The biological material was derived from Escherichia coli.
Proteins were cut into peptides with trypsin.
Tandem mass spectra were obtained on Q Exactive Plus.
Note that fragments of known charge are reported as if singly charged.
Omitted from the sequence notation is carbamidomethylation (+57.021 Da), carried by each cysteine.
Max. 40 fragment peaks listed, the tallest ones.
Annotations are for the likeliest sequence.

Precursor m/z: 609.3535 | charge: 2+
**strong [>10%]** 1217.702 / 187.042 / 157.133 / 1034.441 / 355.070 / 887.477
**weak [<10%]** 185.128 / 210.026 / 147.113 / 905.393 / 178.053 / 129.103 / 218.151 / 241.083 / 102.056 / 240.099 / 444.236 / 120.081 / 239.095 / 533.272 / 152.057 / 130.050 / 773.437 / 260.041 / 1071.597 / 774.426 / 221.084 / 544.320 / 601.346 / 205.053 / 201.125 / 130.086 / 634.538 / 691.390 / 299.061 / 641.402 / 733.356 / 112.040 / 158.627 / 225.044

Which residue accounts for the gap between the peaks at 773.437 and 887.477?
Spacing 114.040 -> asparagine (N), residue mass 114.043.

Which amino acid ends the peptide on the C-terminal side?
Lysine (K).

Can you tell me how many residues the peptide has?
Peptide length = 11 residues.

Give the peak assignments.
* 147.113 = y1 +K
* 218.151 = y2 +A
* 185.128 = b2 +LA
* 773.437 = b7
* 887.477 = b8 +N
* 444.236 = b8(2+)
* 1071.597 = b10 +LA
* 129.103 = y1-H2O
* 130.086 = y1-NH3
* 201.125 = y2-NH3
* 157.133 = a2
* 1217.702 = parent
* 102.056 = immonium E
* 120.081 = immonium F

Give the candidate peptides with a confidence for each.
- LAREFGVNLAK	99%